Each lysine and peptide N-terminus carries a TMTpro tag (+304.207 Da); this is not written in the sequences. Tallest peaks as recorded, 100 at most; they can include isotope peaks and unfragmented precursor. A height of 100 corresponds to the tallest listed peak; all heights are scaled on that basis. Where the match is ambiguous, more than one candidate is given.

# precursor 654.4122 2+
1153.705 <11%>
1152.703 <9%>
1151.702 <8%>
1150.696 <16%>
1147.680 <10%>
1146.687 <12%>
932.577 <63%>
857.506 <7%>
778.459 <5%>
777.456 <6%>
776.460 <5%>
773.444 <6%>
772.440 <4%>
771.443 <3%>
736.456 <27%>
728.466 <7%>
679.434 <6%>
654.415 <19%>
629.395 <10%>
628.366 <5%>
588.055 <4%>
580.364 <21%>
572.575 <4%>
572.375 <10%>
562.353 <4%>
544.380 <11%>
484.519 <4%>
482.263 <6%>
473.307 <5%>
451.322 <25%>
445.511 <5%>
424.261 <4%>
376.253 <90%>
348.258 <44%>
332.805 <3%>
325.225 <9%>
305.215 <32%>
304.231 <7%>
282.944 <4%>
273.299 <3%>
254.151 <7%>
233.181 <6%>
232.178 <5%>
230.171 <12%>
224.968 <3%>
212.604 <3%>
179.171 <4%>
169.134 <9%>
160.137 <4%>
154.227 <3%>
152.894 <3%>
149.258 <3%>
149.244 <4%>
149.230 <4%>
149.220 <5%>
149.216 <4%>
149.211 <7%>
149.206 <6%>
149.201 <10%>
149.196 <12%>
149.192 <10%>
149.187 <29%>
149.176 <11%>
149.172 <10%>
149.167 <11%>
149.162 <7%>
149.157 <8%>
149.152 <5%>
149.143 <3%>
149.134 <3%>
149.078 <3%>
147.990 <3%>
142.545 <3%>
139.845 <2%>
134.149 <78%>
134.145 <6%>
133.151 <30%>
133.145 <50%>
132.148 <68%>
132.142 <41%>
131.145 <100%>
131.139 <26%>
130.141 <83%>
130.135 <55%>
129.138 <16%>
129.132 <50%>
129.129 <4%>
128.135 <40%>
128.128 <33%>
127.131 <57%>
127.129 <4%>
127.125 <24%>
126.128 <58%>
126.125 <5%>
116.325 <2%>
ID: APVGVEK
Confidence: 0.99
Competing matches: n/a
Mods: only the fixed ones; Theoretical neutral mass: 1306.8106 Da; Precursor mass error: -0.6 ppm; Matched intensity: 77%; Bonds covered: 6 of 6; Protein: Cytoplasmic dynein 1 light intermediate chain 2 (Dync1li2, Q6PDL0); Precursor neutral mass: 1306.810 Da
Fragment ions: {"451.322": "y(1)", "580.364": "y(2)", "679.434": "y(3)", "736.456": "y(4)", "932.577": "y(6)", "376.253": "b(1)", "473.307": "b(2)", "572.375": "b(3)", "629.395": "b(4)", "728.466": "b(5)", "857.506": "b(6)", "562.353": "y(2)-H2O", "348.258": "a(1)", "544.380": "a(3)", "654.415": "prec(2+)", "254.151": "int. PVG", "482.263": "int. PVGVE", "305.215": "tag ion", "126.125": "reporter", "126.128": "reporter", "127.125": "reporter", "127.129": "reporter", "127.131": "reporter", "128.128": "reporter", "128.135": "reporter", "129.129": "reporter", "129.132": "reporter", "129.138": "reporter", "130.135": "reporter", "130.141": "reporter", "131.139": "reporter", "131.145": "reporter", "132.142": "reporter", "132.148": "reporter", "133.145": "reporter", "133.151": "reporter", "134.145": "reporter", "134.149": "reporter"}

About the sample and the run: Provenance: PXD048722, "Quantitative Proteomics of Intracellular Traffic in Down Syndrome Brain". The sample is from Mus musculus. Recorded for this sample: strain: Ts65Dn x B6C3F1 offspring; material: cerebral cortex synaptic fraction; extract: Triton-insoluble synaptic fraction. Protease: trypsin. Instrument: Orbitrap Fusion.